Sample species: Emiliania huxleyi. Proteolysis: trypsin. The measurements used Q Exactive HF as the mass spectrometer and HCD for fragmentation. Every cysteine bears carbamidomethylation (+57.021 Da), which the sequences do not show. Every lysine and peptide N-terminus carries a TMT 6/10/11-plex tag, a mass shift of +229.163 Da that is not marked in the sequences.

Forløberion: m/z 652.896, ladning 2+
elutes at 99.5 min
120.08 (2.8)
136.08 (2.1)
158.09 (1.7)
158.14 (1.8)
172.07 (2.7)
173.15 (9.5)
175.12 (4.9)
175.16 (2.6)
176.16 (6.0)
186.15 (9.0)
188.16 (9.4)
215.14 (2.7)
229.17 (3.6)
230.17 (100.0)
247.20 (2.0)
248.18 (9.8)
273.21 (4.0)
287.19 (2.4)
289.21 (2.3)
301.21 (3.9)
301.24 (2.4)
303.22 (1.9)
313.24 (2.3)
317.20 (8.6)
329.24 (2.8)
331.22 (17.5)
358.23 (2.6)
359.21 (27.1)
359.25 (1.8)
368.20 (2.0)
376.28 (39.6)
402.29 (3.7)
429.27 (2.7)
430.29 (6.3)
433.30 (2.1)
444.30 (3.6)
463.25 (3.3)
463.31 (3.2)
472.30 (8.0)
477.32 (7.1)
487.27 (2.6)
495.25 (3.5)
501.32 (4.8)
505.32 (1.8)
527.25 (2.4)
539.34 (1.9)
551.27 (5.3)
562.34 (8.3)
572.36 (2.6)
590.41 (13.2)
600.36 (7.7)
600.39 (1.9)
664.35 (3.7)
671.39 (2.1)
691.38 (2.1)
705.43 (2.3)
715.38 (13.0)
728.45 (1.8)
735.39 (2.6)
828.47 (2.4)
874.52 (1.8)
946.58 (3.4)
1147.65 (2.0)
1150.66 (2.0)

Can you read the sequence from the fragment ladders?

A neutral mass of 1303.777 Da follows from the precursor at m/z 652.896 with charge 2+.

Series: y; read from: C-terminus; start: water plus a proton (19.018):
y1 376.28: +357.26 = K(+229.16)
y2 477.32: +101.04 = T
y3 590.41: +113.09 = L/I
y4 705.43: +115.02 = D
y6 946.58: +241.15 = maybe L/I + Q; order not shown
Interval from the last y ion to the full peptide (MH+): 358.20 = E with the terminal +229.16

From a start of one proton (1.007), the b ions read from the N-terminal end:
b1 359.21: +358.20 = E with the terminal +229.16
b2 472.30: +113.09 = L/I
b3 600.36: +128.06 = Q
b4 715.38: +115.02 = D
b5 828.47: +113.09 = L/I
Step from the last b ion to MH+ less water: 458.30 = maybe K(+229.16) + T; order not shown

Calculated mass 1303.775 Da; matched peptide ELQDLTK. The masses do not tell L from I, so that choice is not read from the ladders.

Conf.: near certain
Peak labels: y(1) = 376.28; y(2) = 477.32; y(3) = 590.41; y(4) = 705.43; y(6) = 946.58; b(1) = 359.21; b(2) = 472.30; b(3) = 600.36; b(4) = 715.38; b(5) = 828.47; y(1)-NH3 = 359.25; a(1) = 331.22; a(2) = 444.30; a(3) = 572.36; intact tag = 230.17